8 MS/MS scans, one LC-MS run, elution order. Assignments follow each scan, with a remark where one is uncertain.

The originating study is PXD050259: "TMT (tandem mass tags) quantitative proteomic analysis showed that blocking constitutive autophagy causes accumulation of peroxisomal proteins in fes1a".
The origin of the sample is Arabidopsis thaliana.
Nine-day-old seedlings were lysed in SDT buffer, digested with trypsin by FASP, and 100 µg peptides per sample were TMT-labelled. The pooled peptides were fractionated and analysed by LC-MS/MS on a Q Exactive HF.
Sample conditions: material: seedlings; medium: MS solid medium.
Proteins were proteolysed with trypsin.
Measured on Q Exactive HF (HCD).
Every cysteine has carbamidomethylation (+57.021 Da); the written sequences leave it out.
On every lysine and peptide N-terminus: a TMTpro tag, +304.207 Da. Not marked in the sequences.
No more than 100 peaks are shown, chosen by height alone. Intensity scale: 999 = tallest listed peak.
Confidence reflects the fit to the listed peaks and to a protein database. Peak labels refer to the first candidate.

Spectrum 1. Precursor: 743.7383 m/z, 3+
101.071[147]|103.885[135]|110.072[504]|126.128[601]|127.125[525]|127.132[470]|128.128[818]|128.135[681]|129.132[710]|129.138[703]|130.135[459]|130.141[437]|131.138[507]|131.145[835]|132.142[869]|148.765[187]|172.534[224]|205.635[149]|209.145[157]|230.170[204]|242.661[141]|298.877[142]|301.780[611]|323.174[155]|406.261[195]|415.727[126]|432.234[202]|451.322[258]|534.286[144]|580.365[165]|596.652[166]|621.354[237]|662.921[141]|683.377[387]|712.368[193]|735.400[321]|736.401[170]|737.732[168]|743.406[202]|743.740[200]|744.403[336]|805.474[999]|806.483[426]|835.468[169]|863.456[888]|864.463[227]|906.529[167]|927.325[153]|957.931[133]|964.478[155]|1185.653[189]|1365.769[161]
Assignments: 805.474 y4, 863.456 b5, 132.142 tag reporter, 131.145 tag reporter, 128.128 tag reporter, 129.132 tag reporter, 129.138 tag reporter, 128.135 tag reporter, 126.128 tag reporter, 127.125 tag reporter, 131.138 tag reporter, 110.072 imm(H), 127.132 tag reporter, 130.135 tag reporter, 130.141 tag reporter, 806.483 y4 13C, 683.377 y9^2, 735.400 b4, 451.322 y1, 621.354 b3, 864.463 b5 13C, 743.406 precursor^3, 743.740 precursor^3 13C, 406.261 b1, 712.368 b10^2, 736.401 b4 13C, 737.732 precursor-NH3^3, 906.529 y5, 580.365 y2, 323.174 internal QPP, 101.071 imm(Q)
Likeliest peptide: TSQNQPPQHTPQEK selected as M+1 - confident, 99%
PTMs: only the fixed ones
Elemental formula: C83[13C]14H156N24[15N]4O31
Calculated mass: 2227.1842 Da
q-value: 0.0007

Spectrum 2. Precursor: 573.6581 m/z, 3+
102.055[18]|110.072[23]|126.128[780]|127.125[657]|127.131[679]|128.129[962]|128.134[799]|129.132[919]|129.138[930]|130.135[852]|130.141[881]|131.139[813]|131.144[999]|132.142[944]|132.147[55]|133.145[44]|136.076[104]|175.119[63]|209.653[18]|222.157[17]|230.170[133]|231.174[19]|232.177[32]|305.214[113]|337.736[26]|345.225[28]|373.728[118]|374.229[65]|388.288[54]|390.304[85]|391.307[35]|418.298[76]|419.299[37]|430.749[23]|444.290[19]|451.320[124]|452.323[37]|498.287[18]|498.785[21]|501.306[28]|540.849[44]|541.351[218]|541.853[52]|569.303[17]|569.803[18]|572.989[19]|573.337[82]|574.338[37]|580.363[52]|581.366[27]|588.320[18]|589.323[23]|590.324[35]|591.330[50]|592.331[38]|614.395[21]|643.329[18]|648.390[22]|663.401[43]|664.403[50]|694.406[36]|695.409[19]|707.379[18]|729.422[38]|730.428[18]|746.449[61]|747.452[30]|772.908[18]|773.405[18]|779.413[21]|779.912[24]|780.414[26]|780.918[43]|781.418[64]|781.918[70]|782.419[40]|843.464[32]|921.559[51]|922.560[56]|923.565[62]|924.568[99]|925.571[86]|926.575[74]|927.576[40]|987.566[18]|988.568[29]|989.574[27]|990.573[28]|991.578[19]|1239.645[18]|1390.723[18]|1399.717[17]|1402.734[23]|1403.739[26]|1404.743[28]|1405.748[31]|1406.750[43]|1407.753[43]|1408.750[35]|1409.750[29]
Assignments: 131.144 tag reporter, 128.129 tag reporter, 132.142 tag reporter, 129.138 tag reporter, 129.132 tag reporter, 130.141 tag reporter, 130.135 tag reporter, 131.139 tag reporter, 128.134 tag reporter, 126.128 tag reporter, 127.131 tag reporter, 127.125 tag reporter, 451.320 y1, 373.728 b4^2, 305.214 intact tag, 136.076 imm(Y), 374.229 b4^2 13C, 746.449 b4, 132.147 tag reporter, 580.363 y2, 133.145 tag reporter, 729.422 b4-NH3, 452.323 y1 13C, 694.406 y3, 843.464 b5-NH3, 747.452 b4 13C, 501.306 b2-NH3, 581.366 y2 13C, 430.749 b5^2, 614.395 b3-NH3, 695.409 y3 13C, 572.989 precursor^3, 102.055 imm(E), 730.428 b4-NH3 13C, 569.803 b7^2 13C, 569.303 b7^2
Likeliest peptide: RGLDNYNEK selected as M+2 - confident, 99%
PTMs: only the fixed ones
Elemental formula: C62[13C]14H123N17[15N]4O23
Calculated mass: 1715.9452 Da
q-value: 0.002

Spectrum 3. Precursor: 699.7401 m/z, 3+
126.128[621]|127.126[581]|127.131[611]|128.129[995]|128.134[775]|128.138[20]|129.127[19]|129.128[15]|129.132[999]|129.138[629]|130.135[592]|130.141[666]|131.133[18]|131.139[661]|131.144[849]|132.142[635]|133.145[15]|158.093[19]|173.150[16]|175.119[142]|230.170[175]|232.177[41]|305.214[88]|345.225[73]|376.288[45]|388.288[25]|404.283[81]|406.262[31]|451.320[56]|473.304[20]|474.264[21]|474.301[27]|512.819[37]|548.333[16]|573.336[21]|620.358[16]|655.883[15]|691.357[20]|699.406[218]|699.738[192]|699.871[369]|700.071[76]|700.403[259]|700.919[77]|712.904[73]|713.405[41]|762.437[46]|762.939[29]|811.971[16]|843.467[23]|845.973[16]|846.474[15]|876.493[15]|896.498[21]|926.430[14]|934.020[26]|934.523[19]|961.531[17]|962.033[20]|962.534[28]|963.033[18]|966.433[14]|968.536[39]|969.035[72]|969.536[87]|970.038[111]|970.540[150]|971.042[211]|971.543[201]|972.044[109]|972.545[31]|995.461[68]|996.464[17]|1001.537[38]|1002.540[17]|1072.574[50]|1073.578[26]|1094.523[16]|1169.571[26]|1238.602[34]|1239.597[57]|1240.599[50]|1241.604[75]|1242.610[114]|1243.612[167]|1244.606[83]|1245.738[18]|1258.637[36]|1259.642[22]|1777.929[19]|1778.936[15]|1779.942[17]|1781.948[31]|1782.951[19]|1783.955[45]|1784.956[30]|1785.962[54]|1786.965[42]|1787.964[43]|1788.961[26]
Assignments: 129.132 tag reporter, 128.129 tag reporter, 131.144 tag reporter, 128.134 tag reporter, 130.141 tag reporter, 131.139 tag reporter, 132.142 tag reporter, 129.138 tag reporter, 126.128 tag reporter, 127.131 tag reporter, 130.135 tag reporter, 127.126 tag reporter, 699.406 precursor^3, 699.738 precursor^3 13C, 1243.612 y13-NH3 13C2, 175.119 y1, 1242.610 y13-NH3 13C, 305.214 intact tag, 1244.606 y13-NH3 13C3, 700.071 precursor^3 13C2, 1241.604 y13-NH3, 712.904 b9^2, 345.225 y3, 1072.574 y11, 762.437 b10^2, 713.405 b9^2 13C, 1001.537 y10, 512.819 b4^2, 1258.637 y13, 406.262 b1, 762.939 b10^2 13C, 1073.578 y11 13C, 843.467 y8, 1259.642 y13 13C, 474.264 y4, 573.336 y5, 128.138 tag reporter, 158.093 y1-NH3, 129.127 tag reporter, 131.133 tag reporter, 1002.540 y10 13C, 811.971 b11^2, 845.973 y14^2, 548.333 b5^2, 876.493 b12^2, 133.145 tag reporter, 655.883 b8^2, 129.128 tag reporter, 846.474 y14^2 13C
Likeliest peptide: TKGEAGTGNVVEAVR selected as M+1 - confident, 99%
PTMs: only the fixed ones
Elemental formula: C77[13C]14H156N22[15N]4O29
Calculated mass: 2095.1883 Da
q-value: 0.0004

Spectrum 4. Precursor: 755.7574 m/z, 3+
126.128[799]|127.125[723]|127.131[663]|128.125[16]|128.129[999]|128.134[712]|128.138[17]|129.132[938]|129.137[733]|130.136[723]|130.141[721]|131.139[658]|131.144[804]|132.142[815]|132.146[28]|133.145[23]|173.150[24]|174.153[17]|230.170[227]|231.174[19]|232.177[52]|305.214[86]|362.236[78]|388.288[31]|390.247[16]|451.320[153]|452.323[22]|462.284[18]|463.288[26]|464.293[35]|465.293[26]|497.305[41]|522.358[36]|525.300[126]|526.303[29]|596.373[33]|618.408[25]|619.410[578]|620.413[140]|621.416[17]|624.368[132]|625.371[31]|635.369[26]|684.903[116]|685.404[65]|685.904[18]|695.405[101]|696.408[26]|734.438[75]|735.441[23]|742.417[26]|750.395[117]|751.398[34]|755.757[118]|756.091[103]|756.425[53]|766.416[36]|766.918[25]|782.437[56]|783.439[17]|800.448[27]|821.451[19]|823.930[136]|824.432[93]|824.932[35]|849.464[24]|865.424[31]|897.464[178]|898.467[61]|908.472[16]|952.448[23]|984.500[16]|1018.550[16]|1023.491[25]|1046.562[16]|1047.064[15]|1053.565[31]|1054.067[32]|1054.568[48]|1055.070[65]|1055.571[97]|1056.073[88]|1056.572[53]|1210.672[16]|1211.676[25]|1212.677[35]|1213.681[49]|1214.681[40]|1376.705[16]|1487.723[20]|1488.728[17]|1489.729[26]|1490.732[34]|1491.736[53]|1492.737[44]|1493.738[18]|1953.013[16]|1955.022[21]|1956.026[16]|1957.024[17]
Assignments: 128.129 tag reporter, 129.132 tag reporter, 132.142 tag reporter, 131.144 tag reporter, 126.128 tag reporter, 129.137 tag reporter, 127.125 tag reporter, 130.136 tag reporter, 130.141 tag reporter, 128.134 tag reporter, 127.131 tag reporter, 131.139 tag reporter, 619.410 y3, 897.464 b6, 451.320 y1, 620.413 y3 13C, 823.930 b10^2, 624.368 b3, 525.300 b2, 755.757 precursor^3, 750.395 internal N[+0.9840]SKD, 684.903 y7^2, 756.091 precursor^3 13C, 695.405 b4, 824.432 b10^2 13C, 305.214 intact tag, 362.236 b1, 734.438 y4, 685.404 y7^2 13C, 898.467 b6 13C, 782.437 b5, 756.425 precursor^3 13C2, 497.305 a2, 766.416 b9^2, 522.358 y2, 824.932 b10^2 13C2, 751.398 internal N[+0.9840]SKD 13C, 596.373 a3, 625.371 b3 13C, 526.303 b2 13C, 132.146 tag reporter, 696.408 b4 13C, 635.369 internal N[+0.9840]SK, 742.417 y8^2, 766.918 b9^2 13C, 849.464 y5, 133.145 tag reporter, 735.441 y4 13C, 452.323 y1 13C, 821.451 y10^2, 685.904 y7^2 13C2, 621.416 y3 13C2, 128.138 tag reporter, 783.439 b5 13C, 984.500 b7, 128.125 tag reporter
Likeliest peptide: GYVASN[+0.9840]SKDDPAK - confident, 99%
PTMs: deamidation on N6
Elemental formula: C81[13C]21H164N18[15N]6O32
Calculated mass: 2264.2470 Da
Precursor mass error: +1.5 ppm
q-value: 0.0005

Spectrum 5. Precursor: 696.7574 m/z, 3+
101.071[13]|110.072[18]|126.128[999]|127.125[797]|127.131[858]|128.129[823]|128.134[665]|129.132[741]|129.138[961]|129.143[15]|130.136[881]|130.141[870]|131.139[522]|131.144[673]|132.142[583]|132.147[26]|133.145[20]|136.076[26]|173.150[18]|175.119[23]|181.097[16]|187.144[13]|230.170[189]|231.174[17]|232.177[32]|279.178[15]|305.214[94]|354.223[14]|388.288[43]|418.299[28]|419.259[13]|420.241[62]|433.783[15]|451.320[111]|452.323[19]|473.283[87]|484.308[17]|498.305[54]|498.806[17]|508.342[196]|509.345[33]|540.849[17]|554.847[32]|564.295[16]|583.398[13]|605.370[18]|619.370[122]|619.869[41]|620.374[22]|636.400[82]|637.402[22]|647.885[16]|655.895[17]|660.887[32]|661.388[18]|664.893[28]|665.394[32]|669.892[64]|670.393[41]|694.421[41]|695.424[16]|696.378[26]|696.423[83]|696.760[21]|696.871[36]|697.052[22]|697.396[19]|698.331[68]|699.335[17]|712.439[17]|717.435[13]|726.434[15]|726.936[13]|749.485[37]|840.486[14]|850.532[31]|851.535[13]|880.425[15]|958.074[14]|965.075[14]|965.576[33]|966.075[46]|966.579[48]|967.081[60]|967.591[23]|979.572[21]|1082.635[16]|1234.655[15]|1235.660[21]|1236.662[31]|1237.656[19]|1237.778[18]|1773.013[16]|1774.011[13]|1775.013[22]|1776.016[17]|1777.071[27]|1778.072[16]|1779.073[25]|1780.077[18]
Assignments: 126.128 tag reporter, 129.138 tag reporter, 130.136 tag reporter, 130.141 tag reporter, 127.131 tag reporter, 128.129 tag reporter, 127.125 tag reporter, 129.132 tag reporter, 131.144 tag reporter, 128.134 tag reporter, 132.142 tag reporter, 131.139 tag reporter, 508.342 y2, 619.370 b5^2, 451.320 y1, 305.214 intact tag, 696.423 precursor^3, 636.400 y3, 669.892 b6^2, 498.305 b3^2, 619.869 b5^2 13C, 670.393 b6^2 13C, 749.485 y4, 509.345 y2 13C, 554.847 b4^2, 660.887 b6-H2O^2, 850.532 y5, 132.147 tag reporter, 637.402 y3 13C, 620.374 b5^2 13C2, 696.760 precursor^3 13C, 979.572 y6, 133.145 tag reporter, 452.323 y1 13C, 661.388 b6-H2O^2 13C, 498.806 b3^2 13C, 433.783 b2^2, 129.143 tag reporter, 726.434 b7^2, 101.071 imm(Q), 717.435 b7-H2O^2, 726.936 b7^2 13C, 851.535 y5 13C
Likeliest peptide: KEELETLQGK selected as M+1 - confident, 99%
PTMs: only the fixed ones
Elemental formula: C74[13C]21H162N16[15N]6O28
Calculated mass: 2086.2456 Da
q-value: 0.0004

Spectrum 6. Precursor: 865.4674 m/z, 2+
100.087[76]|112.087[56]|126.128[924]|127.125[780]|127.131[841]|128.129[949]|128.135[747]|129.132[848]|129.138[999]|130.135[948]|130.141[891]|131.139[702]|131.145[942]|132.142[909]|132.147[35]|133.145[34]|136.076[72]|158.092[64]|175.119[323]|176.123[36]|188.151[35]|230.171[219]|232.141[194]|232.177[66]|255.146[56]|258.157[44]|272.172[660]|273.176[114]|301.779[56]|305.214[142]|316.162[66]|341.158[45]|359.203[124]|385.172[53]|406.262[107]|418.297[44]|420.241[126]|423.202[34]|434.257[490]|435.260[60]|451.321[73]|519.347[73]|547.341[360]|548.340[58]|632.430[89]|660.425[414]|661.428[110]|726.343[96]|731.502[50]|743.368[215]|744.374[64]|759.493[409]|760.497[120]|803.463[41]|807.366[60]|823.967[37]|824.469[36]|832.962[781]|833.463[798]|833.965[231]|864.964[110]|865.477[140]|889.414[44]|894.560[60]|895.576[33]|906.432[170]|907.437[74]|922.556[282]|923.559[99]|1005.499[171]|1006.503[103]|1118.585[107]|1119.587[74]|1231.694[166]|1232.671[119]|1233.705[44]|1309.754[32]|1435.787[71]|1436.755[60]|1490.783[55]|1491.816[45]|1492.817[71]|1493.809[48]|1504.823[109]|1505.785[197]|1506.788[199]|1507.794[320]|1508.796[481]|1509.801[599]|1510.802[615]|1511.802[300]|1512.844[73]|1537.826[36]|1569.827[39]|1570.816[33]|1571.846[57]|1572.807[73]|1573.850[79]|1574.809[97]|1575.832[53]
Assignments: 129.138 tag reporter, 128.129 tag reporter, 130.135 tag reporter, 131.145 tag reporter, 126.128 tag reporter, 132.142 tag reporter, 130.141 tag reporter, 129.132 tag reporter, 127.131 tag reporter, 833.463 precursor-CH4SO^2 13C, 832.962 precursor-CH4SO^2, 127.125 tag reporter, 128.135 tag reporter, 131.139 tag reporter, 434.257 b1, 660.425 b3, 759.493 b4, 547.341 b2, 175.119 y1, 922.556 b5, 833.965 precursor-CH4SO^2 13C2, 743.368 y7-CH4SO, 1005.499 y9-CH4SO, 906.432 y8-CH4SO, 305.214 intact tag, 359.203 y3-CH4SO, 760.497 b4 13C, 661.428 b3 13C, 864.964 precursor^2, 1118.585 y10-CH4SO, 406.262 a1, 1006.503 y9-CH4SO 13C, 923.559 b5 13C, 632.430 a3, 1119.587 y10-CH4SO 13C, 907.437 y8-CH4SO 13C, 519.347 a2, 136.076 imm(Y), 158.092 y1-NH3, 744.374 y7-CH4SO 13C, 435.260 b1 13C, 807.366 y7, 894.560 a5, 548.340 b2 13C, 112.087 imm(R-NH3), 385.172 internal PTGE, 731.502 a4, 258.157 y2-CH4SO, 176.123 y1 13C, 132.147 tag reporter, 423.202 y3, 133.145 tag reporter
Likeliest peptide: ELIVYPTGETM[+15.9949]R selected as M+1 - confident, 99%
PTMs: oxidation on M11
Elemental formula: C70[13C]7H126N16[15N]2O24S
Calculated mass: 1727.9089 Da
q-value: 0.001

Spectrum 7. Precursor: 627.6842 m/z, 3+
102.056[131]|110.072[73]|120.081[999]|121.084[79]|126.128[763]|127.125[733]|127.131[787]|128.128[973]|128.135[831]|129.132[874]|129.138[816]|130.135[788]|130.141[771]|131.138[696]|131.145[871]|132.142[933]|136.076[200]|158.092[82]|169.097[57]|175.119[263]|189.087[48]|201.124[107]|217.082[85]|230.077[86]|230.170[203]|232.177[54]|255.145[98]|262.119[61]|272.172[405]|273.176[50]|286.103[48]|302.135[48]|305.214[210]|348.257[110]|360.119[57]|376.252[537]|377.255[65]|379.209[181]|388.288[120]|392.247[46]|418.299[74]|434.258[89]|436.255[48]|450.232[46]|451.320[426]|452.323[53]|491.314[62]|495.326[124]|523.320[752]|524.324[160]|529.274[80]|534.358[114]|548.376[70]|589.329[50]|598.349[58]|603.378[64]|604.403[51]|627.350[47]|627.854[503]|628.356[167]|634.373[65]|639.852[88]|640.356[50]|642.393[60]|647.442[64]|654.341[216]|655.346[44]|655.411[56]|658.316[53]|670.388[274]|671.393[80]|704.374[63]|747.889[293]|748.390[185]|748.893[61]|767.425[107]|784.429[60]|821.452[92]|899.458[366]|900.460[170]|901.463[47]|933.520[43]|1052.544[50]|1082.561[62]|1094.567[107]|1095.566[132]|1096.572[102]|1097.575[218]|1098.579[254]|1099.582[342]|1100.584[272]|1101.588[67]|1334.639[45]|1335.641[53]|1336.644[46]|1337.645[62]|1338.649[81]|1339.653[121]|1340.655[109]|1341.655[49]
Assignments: 128.128 tag reporter, 132.142 tag reporter, 129.132 tag reporter, 131.145 tag reporter, 128.135 tag reporter, 129.138 tag reporter, 130.135 tag reporter, 127.131 tag reporter, 130.141 tag reporter, 126.128 tag reporter, 127.125 tag reporter, 131.138 tag reporter, 451.320 y1, 654.341 b3, 305.214 intact tag, 136.076 imm(Y), 102.056 imm(E), 534.358 y2-CH4SO, 767.425 b4, 647.442 y3-CH4SO, 598.349 y2, 452.323 y1 13C, 627.350 precursor^3, 655.346 b3 13C
Likeliest peptide: YGEITDSVIM[+15.9949]K selected as M+1 - probable, 90%
PTMs: oxidation on M10
Elemental formula: C71[13C]14H140N14[15N]4O26S
Calculated mass: 1879.0258 Da
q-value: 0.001

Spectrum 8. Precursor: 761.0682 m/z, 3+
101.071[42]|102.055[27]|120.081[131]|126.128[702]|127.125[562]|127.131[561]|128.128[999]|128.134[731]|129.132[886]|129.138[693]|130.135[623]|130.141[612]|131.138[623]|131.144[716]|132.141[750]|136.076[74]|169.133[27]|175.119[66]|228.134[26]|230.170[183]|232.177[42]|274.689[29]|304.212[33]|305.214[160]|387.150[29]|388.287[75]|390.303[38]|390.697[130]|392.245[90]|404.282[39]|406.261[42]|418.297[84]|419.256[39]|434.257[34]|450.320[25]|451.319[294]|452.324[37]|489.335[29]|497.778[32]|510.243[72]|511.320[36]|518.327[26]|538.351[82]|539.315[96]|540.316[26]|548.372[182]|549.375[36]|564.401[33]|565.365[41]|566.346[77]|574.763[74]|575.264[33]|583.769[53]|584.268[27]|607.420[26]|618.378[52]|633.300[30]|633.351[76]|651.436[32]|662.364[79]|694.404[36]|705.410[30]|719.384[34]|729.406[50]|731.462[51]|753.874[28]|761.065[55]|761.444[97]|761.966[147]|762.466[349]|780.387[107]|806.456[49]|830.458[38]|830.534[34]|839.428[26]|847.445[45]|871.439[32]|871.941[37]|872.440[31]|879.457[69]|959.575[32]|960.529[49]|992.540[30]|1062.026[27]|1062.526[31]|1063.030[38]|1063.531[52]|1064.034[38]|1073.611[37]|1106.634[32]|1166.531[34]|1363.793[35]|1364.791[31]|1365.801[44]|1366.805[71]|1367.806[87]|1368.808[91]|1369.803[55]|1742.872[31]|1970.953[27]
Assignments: 128.128 tag reporter, 129.132 tag reporter, 132.141 tag reporter, 128.134 tag reporter, 131.144 tag reporter, 126.128 tag reporter, 129.138 tag reporter, 130.135 tag reporter, 131.138 tag reporter, 130.141 tag reporter, 127.125 tag reporter, 127.131 tag reporter, 305.214 intact tag, 120.081 imm(F), 539.315 b2, 392.245 b1, 175.119 y1, 871.941 y12^2 13C, 511.320 a2, 304.212 y2^2, 871.439 y12^2, 497.778 y5^2, 872.440 y12^2 13C2, 102.055 imm(E), 540.316 b2 13C, 607.420 y2
Likeliest peptide: SFPVTGFMDEEEKR selected as M+1 - likely, 65%